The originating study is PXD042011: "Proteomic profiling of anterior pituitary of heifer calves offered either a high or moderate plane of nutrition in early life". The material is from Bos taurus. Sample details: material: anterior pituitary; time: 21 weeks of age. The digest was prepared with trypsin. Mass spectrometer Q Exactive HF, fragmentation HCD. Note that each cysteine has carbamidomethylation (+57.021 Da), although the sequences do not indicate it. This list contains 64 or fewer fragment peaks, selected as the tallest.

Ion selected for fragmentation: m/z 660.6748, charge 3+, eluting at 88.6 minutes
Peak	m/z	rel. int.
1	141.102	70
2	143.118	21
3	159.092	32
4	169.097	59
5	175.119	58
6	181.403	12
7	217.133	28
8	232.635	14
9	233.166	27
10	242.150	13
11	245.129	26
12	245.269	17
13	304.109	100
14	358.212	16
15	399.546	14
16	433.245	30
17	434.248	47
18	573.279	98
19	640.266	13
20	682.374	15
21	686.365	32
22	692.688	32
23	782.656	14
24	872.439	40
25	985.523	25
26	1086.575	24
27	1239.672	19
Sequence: APFIAQEHTLWLPWDR (prob. 90%)
Elemental formula: C95H134N24O23 | Bonds covered: 7 of 15 | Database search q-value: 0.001 | Organism: Bos taurus | Order not shown by the fragments: A1-P2, F3-H8, P13-D15
Labelled peaks: 175.119 = y1+ | 573.279 = y4+ | 686.365 = y5+ | 872.439 = y6+ | 985.523 = y7+ | 1086.575 = y8+ | 169.097 = b2+ | 141.102 = a2+ | 217.133 = internal-PF-CO | 245.129 = internal-PF | 358.212 = internal-PFI | 159.092 = immonium W